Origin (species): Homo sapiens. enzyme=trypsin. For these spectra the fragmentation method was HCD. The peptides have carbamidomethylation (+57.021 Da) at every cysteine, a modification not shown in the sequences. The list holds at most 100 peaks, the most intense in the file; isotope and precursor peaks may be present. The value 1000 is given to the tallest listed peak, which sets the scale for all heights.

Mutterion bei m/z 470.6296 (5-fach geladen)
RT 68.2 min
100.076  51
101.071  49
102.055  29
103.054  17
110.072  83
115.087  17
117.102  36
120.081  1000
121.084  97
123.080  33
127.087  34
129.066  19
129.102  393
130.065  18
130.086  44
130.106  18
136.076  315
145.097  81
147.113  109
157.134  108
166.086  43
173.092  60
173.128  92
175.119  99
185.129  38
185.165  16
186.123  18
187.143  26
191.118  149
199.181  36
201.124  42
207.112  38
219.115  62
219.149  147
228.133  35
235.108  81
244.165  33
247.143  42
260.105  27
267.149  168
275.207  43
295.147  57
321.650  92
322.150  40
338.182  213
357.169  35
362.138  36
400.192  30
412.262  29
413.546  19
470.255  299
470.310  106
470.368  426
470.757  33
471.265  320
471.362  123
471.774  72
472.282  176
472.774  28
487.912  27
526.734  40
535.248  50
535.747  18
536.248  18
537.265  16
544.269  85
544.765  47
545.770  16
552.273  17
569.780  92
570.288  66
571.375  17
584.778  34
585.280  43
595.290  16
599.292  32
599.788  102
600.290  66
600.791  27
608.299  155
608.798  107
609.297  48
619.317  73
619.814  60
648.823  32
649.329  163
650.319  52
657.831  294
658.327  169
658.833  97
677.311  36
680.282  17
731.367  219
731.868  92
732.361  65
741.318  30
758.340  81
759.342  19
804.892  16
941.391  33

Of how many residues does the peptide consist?
Number of residues: 19.

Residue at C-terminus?
Residue: lysine (K).

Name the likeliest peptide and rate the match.
  GKM(ox)SSYAFFVQTCREEHKK (firm)

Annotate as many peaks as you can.
101.071 = imm. Q; 102.055 = imm. E; 110.072 = imm. H; 120.081 = imm. F; 121.084 = imm. F isotope; 129.102 = y1-H2O; 130.086 = y1-NH3; 130.106 = y1-H2O isotope; 136.076 = imm. Y; 147.113 = y1; 186.123 = b2; 207.112 = int YA-CO; 219.149 = int FV-CO; 228.133 = int VQ; 235.108 = int YA; 247.143 = int FV; 275.207 = y2; 412.262 = y3; 487.912 = y11(3+); 544.269 = y8(2+); 599.292 = y9-H2O(2+); 599.788 = y9-NH3(2+); 600.290 = y9-NH3(2+) isotope; 600.791 = y9-NH3(2+) 2nd isotope; 608.299 = y9(2+); 608.798 = y9(2+) isotope; 609.297 = y9(2+) 2nd isotope; 648.823 = y10-H2O(2+); 657.831 = y10(2+); 658.327 = y10(2+) isotope; 658.833 = y10(2+) 2nd isotope; 731.367 = y11(2+); 731.868 = y11(2+) isotope; 741.318 = b7; 804.892 = y12(2+)

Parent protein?
High mobility group protein B1 (HMGB1, P09429), residues 11 to 29; the same sequence is also encoded elsewhere (other genes: 2).

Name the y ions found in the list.
y1, y2, y3, y8, y9, y10, y11 and y12.